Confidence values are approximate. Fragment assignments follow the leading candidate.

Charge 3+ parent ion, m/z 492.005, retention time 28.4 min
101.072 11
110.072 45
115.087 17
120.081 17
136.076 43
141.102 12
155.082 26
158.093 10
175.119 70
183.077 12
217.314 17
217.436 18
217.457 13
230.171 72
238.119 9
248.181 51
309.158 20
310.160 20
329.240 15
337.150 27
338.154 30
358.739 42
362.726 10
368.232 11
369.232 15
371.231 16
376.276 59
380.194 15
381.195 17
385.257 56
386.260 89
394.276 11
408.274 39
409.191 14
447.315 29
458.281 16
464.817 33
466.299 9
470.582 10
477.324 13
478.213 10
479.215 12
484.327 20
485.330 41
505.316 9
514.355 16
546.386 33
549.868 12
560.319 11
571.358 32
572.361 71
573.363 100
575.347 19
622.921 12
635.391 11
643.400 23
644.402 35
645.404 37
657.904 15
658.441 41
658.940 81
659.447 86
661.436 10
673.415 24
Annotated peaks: y1 +K(tmt) 376.276; y2 +A 447.315; y3 +V 546.386; b2^2 +(tmt)-K(tmt)E 358.739; b3^2 +V 408.274; b4^2 +I 464.817; b5^2 +V 514.355; b6^2 +A 549.868; tag ion 230.171
Possible peptides:
#1 (tmt)-K(tmt)EVIVAK(tmt) (0.90)
Modified residues: a TMT 6/10/11-plex tag on the N-terminus, a TMT 6/10/11-plex tag on K1 and a TMT 6/10/11-plex tag on K7; Molecular formula: C60[13C]12H127N12[15N]3O16; Theoretical neutral mass: 1472.9899 Da; Explained intensity: 18%; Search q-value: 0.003; Protein match: RAC-alpha serine/threonine-protein kinase (Akt1, P47196); Location: 183-189; Neutral mass: 1472.993 Da

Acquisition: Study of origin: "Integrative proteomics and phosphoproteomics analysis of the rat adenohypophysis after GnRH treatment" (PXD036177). Organism of origin: Rattus norvegicus. Sample conditions: material: adenohypophysis; multiplexed conditions: negative control and GnRH (gonadorelin) treated. The digestion used trypsin. Precursors were fragmented using HCD; instrument: Q Exactive HF.